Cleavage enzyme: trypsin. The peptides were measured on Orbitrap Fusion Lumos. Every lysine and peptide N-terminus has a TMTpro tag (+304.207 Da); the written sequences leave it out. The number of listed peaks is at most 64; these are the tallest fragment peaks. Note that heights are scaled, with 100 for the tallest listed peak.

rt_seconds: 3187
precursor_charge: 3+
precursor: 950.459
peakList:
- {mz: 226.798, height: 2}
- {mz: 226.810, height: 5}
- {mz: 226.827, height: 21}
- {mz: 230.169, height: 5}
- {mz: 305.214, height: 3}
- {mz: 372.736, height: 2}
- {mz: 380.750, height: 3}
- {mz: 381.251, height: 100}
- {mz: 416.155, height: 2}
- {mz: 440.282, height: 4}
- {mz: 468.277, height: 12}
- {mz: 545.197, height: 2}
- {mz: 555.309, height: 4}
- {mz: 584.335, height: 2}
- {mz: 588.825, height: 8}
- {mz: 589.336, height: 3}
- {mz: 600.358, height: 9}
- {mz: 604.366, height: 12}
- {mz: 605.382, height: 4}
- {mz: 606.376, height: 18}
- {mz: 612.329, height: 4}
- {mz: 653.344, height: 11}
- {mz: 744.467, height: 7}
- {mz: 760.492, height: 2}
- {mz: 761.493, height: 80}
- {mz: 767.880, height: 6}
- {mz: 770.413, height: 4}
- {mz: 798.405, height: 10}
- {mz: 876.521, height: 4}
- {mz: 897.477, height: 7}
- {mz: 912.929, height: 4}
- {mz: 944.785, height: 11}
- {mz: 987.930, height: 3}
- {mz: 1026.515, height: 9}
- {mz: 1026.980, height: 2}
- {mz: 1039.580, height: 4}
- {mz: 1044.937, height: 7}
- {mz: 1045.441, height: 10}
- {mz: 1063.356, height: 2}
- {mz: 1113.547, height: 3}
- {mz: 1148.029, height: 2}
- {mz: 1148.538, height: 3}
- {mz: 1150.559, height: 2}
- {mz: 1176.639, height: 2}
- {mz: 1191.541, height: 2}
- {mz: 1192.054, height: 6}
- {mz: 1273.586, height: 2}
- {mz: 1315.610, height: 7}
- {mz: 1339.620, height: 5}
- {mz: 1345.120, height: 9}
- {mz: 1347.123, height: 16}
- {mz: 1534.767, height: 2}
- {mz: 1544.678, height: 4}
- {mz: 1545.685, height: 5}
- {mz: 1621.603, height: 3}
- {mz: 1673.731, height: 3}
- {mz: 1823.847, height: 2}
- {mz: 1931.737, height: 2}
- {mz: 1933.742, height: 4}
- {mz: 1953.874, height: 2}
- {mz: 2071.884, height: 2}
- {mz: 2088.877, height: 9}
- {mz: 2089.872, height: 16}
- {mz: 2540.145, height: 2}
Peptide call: YSGWVESSDNDEHYDPGKR
Confidence in the match: secure, 99%
Elemental formula: C112[13C]14H183N29[15N]4O42 | Calculated monoisotopic mass: 2848.3549 Da | Backbone bonds with an ion: 13 of 18 | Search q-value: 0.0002 | Stretches of unproven order: S8-D9, N10-D11, P16-R19
Peak annotations:
- 305.214: tag ion
- 372.736: y4-17(2+)
- 381.251: y4(2+)
- 416.155: HYD internal
- 440.282: a1
- 468.277: b1
- 545.197: DEHY internal
- 555.309: b2
- 584.335: a3
- 588.825: y7(2+)
- 612.329: b3
- 653.344: y8(2+)
- 744.467: y4-17
- 761.493: y4
- 767.880: y10(2+)
- 770.413: a4
- 798.405: b4
- 876.521: y5
- 897.477: b5
- 944.785: p-17(3+)
- 1026.515: b6
- 1039.580: y6
- 1044.937: b15(2+)
- 1045.441: b15(2+) M+1
- 1113.547: b7
- 1148.029: y17(2+)
- 1148.538: y17(2+) M+1
- 1176.639: y7
- 1191.541: y18(2+)
- 1315.610: b9
- 1544.678: b11
- 1545.685: b11 M+1
- 1673.731: b12
- 1823.847: y13
- 2088.877: b15
- 2089.872: b15 M+1